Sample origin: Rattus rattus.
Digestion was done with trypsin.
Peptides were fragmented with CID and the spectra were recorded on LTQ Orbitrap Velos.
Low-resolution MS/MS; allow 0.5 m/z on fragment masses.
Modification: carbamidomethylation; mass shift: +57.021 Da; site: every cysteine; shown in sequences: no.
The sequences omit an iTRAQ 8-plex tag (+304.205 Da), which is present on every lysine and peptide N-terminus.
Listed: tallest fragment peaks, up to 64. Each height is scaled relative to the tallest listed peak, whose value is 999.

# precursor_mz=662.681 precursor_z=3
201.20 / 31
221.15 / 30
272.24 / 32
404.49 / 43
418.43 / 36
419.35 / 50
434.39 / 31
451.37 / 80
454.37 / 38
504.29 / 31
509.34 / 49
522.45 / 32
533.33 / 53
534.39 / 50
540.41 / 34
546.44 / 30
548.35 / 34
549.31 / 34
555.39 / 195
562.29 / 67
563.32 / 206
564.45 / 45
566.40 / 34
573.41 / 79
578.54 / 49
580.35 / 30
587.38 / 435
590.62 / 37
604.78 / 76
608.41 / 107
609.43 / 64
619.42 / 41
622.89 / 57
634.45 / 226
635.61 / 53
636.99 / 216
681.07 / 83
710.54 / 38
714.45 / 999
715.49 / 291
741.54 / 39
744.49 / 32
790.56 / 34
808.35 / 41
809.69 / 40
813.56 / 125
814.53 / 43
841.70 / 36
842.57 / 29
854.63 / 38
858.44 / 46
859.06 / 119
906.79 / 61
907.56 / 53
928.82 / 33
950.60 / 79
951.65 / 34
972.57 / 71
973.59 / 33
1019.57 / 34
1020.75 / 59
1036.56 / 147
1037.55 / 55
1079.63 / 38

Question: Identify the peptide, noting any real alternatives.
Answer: NM[+15.9949]QNVEHVPLTLDR
ID confidence: 0.99

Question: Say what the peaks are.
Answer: 504.29 is y4, 714.45 is y6, 813.56 is y7, 950.60 is y8, 1079.63 is y9, 540.41 is y9 2+, 419.35 is b1, 566.40 is b2, 808.35 is b4, 1036.56 is b6, 587.38 is b7 2+, 636.99 is b8 2+, 548.35 is b2-H2O, 549.31 is b2-NH3, 715.49 is y6 isotope, 814.53 is y7 isotope, 951.65 is y8 isotope, 1037.55 is b6 isotope

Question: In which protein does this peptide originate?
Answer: Proteasome subunit beta type-1 (Psmb1, P18421, Rattus norvegicus), residues 184 to 197.